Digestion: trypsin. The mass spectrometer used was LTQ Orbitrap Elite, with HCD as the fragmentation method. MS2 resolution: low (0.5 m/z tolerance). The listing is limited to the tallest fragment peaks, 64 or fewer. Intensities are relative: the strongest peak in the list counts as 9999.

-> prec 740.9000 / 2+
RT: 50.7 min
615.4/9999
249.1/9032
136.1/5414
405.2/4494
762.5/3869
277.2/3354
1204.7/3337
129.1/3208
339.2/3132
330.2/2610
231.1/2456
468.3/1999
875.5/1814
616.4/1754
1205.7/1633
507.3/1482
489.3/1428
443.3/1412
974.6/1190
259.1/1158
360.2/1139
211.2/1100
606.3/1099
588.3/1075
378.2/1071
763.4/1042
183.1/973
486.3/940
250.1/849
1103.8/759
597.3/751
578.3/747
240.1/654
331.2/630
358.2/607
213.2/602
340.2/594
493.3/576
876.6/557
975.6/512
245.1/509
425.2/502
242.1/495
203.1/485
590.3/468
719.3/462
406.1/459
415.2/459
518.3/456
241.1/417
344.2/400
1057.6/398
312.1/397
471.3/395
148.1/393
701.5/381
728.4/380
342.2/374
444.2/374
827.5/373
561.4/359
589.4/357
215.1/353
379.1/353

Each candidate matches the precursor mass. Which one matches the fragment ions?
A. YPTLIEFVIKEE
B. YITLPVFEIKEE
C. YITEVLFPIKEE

C - YITEVLFPIKEE.

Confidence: 99%
Marked peaks:
| m/z | ion |
|---|---|
| 148.1 | y1 |
| 249.1 | a2 |
| 259.1 | y2-H2O or b2-H2O |
| 277.2 | y2 or b2 |
| 360.2 | b3-H2O |
| 378.2 | b3 |
| 379.1 | b3 iso1 |
| 405.2 | y3 |
| 406.1 | y3 iso1 |
| 489.3 | b4-H2O |
| 507.3 | b4 |
| 518.3 | y4 |
| 578.3 | a5 |
| 588.3 | b5-H2O |
| 589.4 | b5-H2O iso1 |
| 597.3 | y5-H2O |
| 606.3 | b5 |
| 615.4 | y5 |
| 616.4 | y5 iso1 |
| 701.5 | b6-H2O |
| 719.3 | b6 |
| 762.5 | y6 |
| 763.4 | y6 iso1 |
| 875.5 | y7 |
| 876.6 | y7 iso1 |
| 974.6 | y8 |
| 975.6 | y8 iso1 |
| 1103.8 | y9 |
| 1204.7 | y10 |
| 1205.7 | y10 iso1 |